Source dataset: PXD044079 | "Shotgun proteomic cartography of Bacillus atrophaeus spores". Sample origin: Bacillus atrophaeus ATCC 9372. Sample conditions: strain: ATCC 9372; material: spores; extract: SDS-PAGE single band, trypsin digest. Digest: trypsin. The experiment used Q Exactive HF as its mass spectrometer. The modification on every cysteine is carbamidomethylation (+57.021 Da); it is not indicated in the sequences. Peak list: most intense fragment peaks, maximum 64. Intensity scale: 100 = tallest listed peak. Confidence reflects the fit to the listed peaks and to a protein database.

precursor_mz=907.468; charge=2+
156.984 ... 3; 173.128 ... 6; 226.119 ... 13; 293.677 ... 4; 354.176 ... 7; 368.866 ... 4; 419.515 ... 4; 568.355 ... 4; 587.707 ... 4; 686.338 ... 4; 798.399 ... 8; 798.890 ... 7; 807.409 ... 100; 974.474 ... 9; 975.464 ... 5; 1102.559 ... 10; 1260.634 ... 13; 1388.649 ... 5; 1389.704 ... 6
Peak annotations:
y8	974.474
y9	1102.559
y11	1260.634
y14^2+	807.409
y12-17^2+	686.338
y14-18^2+	798.399
y14-17^2+	798.890
a2	173.128
internal-PQ	226.119
internal-PQQ	354.176
Sequence: SIPQQSAKEVEEAIER (prob. 0.90)
Calculated mass: 1812.9218 Da
Explained intensity: 82%
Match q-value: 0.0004
Protein: Aldehyde dehydrogenase (BATR1942_20665, A0ABN3ZJD4)
Order not fixed by the main ion series: S1-I2, P3-Q5, S6-A7, E9-R16